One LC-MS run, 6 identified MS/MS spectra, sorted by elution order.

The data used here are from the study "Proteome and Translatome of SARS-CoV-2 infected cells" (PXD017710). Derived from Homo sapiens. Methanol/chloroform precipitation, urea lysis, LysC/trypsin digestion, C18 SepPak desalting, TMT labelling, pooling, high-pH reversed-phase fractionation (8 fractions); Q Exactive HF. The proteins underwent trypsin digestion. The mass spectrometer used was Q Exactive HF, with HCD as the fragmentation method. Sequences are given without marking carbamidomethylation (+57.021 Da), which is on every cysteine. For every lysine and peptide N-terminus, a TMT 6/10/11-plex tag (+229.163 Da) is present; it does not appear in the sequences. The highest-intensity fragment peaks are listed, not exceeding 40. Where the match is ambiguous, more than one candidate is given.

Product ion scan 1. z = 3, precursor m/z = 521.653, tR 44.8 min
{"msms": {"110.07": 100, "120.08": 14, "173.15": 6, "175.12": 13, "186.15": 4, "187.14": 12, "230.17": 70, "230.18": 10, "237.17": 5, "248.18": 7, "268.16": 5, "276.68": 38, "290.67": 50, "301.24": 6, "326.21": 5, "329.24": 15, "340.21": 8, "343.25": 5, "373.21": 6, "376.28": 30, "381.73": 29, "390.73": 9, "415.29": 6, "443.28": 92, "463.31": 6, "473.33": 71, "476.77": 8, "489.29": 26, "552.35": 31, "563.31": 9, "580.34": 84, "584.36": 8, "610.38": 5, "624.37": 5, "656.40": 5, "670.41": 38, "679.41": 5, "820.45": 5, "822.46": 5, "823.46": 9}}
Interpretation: VNHVTLS(-h2o)QPK (strong)
Protein match: Beta-2-microglobulin (B2M, P61769) | Location: 102-111 | Order taken from the database: S7-Q8
Annotation: {"376.28": "y1", "473.33": "y2", "237.17": "y2²⁺", "670.41": "y4", "329.24": "b1", "443.28": "b2", "580.34": "b3", "290.67": "b3²⁺", "679.41": "b4", "340.21": "b4²⁺", "390.73": "b5²⁺", "584.36": "y3-NH3", "563.31": "b3-NH3", "381.73": "b5-H2O²⁺", "301.24": "a1", "415.29": "a2", "552.35": "a3", "110.07": "Imm-H", "230.17": "tag ion"}

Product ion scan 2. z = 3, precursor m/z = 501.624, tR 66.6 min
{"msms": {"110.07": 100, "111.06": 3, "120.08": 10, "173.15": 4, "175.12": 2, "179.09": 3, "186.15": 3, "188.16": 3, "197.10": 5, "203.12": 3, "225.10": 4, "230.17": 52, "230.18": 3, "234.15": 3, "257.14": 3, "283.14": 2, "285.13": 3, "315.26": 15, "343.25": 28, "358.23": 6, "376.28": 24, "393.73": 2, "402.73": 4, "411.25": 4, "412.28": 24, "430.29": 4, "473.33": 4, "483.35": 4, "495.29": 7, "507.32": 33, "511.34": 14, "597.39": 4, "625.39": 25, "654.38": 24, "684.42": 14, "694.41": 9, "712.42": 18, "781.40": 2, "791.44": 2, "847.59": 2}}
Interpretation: LS(-h2o)VNSHFMK (strong)
Protein match: Acyl carrier protein, mitochondrial (NDUFAB1, O14561) | Location: 98-106 | Order taken from the database: none
Annotation: {"376.28": "y1", "507.32": "y2", "654.38": "y3", "791.44": "y4", "343.25": "b1", "412.28": "b2", "511.34": "b3", "625.39": "b4", "712.42": "b5", "694.41": "b5-H2O", "315.26": "a1", "483.35": "a3", "597.39": "a4", "684.42": "a5", "197.10": "internal-SH-CO", "225.10": "internal-SH", "257.14": "internal-HF-CO", "283.14": "internal-S(-h2o)VN", "285.13": "internal-HF", "110.07": "Imm-H", "120.08": "Imm-F", "230.17": "tag ion"}

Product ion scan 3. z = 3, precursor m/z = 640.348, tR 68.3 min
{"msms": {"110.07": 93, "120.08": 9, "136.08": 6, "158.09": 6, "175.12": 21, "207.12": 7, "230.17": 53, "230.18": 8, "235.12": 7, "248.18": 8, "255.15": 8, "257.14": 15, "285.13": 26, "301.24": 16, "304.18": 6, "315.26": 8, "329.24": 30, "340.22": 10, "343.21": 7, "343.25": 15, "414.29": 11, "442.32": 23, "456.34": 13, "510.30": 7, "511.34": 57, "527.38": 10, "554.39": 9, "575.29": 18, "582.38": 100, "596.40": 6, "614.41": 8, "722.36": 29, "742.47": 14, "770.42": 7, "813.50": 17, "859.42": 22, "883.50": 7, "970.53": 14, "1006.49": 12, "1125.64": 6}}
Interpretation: VLS(-h2o)APPHFHFGQTNR (strong)
Protein match: Elongation factor 1-gamma (EEF1G, P26641) | Location: 31-45 | Order taken from the database: P5-H7, G11-N14
Annotation: {"175.12": "y1", "575.29": "y5", "722.36": "y6", "859.42": "y7", "1006.49": "y8", "329.24": "b1", "442.32": "b2", "511.34": "b3", "582.38": "b4", "158.09": "y1-NH3", "301.24": "a1", "554.39": "a4", "207.12": "internal-PH-CO", "235.12": "internal-PH", "257.14": "internal-HF-CO", "285.13": "internal-HF", "110.07": "Imm-H", "120.08": "Imm-F", "230.17": "tag ion"}

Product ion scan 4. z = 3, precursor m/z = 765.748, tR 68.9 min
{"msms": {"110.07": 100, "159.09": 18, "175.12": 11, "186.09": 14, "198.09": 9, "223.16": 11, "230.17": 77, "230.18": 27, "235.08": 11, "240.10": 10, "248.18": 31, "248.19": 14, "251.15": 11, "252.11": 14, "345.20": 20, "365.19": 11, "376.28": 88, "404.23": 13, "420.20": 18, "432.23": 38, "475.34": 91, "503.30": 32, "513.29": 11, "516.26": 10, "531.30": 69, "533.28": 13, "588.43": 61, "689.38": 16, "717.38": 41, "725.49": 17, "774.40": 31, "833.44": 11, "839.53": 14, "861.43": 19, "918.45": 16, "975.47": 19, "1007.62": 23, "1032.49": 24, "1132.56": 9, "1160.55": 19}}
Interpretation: DSVWGSGGGQQS(-h2o)VNHLVK (strong)
Protein match: Programmed cell death protein 4 (PDCD4, Q53EL6) | Location: 312-329 | Order taken from the database: S12-V13
Annotation: {"376.28": "y1", "475.34": "y2", "588.43": "y3", "725.49": "y4", "839.53": "y5", "1007.62": "y7", "345.20": "b1", "432.23": "b2", "531.30": "b3", "717.38": "b4", "774.40": "b5", "861.43": "b6", "918.45": "b7", "975.47": "b8", "1032.49": "b9", "1160.55": "b10", "513.29": "b3-H2O", "404.23": "a2", "503.30": "a3", "689.38": "a4", "833.44": "a6", "1132.56": "a10", "186.09": "internal-GQ", "198.09": "internal-QS(-h2o)", "223.16": "internal-HL-CO", "251.15": "internal-HL", "252.11": "internal-NH", "365.19": "internal-NHL", "420.20": "internal-S(-h2o)VNH", "110.07": "Imm-H", "159.09": "Imm-W", "230.17": "tag ion"}

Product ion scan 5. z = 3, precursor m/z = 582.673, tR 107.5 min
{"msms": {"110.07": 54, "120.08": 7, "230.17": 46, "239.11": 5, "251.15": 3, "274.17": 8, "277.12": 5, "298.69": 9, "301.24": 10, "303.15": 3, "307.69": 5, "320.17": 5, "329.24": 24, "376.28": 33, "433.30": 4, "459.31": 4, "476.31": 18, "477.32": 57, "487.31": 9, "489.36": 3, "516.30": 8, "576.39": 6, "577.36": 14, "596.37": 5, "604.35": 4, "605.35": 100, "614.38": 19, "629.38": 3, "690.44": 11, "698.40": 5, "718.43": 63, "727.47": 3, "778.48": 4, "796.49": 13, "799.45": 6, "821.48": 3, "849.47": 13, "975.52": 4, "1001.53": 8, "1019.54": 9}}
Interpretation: VFELMTS(-h2o)LHTK (strong)
Protein match: Proteasome activator complex subunit 1 (PSME1, Q06323) | Location: 156-166 | Order taken from the database: none
Annotation: {"376.28": "y1", "477.32": "y2", "614.38": "y3", "307.69": "y3²⁺", "727.47": "y4", "796.49": "y5", "329.24": "b1", "476.31": "b2", "605.35": "b3", "718.43": "b4", "849.47": "b5", "1019.54": "b7", "459.31": "y2-H2O", "596.37": "y3-H2O", "298.69": "y3-H2O²⁺", "778.48": "y5-H2O", "1001.53": "b7-H2O", "301.24": "a1", "577.36": "a3", "690.44": "a4", "821.48": "a5", "239.11": "internal-HT", "251.15": "internal-LH", "277.12": "internal-FE", "320.17": "internal-S(-h2o)LH", "110.07": "Imm-H", "120.08": "Imm-F", "230.17": "tag ion"}

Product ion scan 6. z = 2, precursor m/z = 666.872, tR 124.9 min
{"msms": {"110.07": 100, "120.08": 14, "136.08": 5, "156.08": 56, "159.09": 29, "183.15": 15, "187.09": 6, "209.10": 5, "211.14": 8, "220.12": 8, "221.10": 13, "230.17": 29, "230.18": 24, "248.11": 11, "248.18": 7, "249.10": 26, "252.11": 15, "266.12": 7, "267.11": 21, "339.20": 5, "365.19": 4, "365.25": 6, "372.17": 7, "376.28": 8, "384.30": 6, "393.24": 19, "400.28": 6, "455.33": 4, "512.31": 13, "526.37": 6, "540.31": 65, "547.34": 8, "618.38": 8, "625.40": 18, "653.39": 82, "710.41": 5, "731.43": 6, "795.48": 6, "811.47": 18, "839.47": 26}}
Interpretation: YFLWPLQH (strong)
Protein match: Ribosyldihydronicotinamide dehydrogenase [quinone] (NQO2, P16083) | Location: 167-174 | Order taken from the database: P5-Q7
Annotation: {"156.08": "y1", "393.24": "b1", "540.31": "b2", "653.39": "b3", "839.47": "b4", "266.12": "y2-H2O", "267.11": "y2-NH3", "365.25": "a1", "512.31": "a2", "625.40": "a3", "811.47": "a4", "183.15": "internal-PL-CO", "211.14": "internal-PL", "339.20": "internal-PLQ", "110.07": "Imm-H", "120.08": "Imm-F", "136.08": "Imm-Y", "159.09": "Imm-W", "230.17": "tag ion"}